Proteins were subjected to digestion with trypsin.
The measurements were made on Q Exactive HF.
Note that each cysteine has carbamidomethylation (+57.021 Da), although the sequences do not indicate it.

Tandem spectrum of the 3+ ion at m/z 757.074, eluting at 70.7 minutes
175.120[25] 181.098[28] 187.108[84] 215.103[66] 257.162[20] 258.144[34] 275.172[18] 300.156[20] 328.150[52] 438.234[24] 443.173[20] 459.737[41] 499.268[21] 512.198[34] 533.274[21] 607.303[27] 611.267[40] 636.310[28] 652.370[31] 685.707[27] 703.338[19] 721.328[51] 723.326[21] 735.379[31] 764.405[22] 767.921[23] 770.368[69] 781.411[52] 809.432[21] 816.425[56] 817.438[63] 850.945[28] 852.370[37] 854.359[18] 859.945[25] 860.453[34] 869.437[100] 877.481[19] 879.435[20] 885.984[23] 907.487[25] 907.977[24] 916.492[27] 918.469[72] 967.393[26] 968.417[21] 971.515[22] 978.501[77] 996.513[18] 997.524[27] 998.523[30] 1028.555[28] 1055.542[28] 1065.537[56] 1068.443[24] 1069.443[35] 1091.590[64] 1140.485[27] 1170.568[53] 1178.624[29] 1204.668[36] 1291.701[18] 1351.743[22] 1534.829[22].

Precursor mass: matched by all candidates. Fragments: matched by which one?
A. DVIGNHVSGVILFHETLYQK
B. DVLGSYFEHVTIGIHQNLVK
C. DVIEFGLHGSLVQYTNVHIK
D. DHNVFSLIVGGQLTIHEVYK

Choose A, DVIGNHVSGVILFHETLYQK. Series b and y, matched ions: 25 for A, 2 for B, 2 for C and 0 for D.

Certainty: 99%
Peak assignments: 275.172 y2, 438.234 y3, 652.370 y5, 781.411 y6, 918.469 y7, 459.737 y7²⁺, 1065.537 y8, 533.274 y8²⁺, 1178.624 y9, 1291.701 y10, 1534.829 y13, 767.921 y13²⁺, 885.984 y15²⁺, 971.515 y17²⁺, 685.707 y18³⁺, 215.103 b2, 636.310 b6, 735.379 b7, 879.435 b9, 978.501 b10, 1091.590 b11, 1204.668 b12, 1351.743 b13, 809.432 b15²⁺, 859.945 b16²⁺, 916.492 b17²⁺, 257.162 y2-H2O, 258.144 y2-NH3, 850.945 b16-H2O²⁺, 907.487 b17-H2O²⁺, 907.977 b17-NH3²⁺, 187.108 a2, 860.453 b16²⁺+i
Probably mixed in: IPSAVGYQPTLATDMGTMQER (3+, m/z 756.03): 175.120 y1, 721.328 y6, 816.425 b8, 852.370 y7, 967.393 y8, 1068.443 y9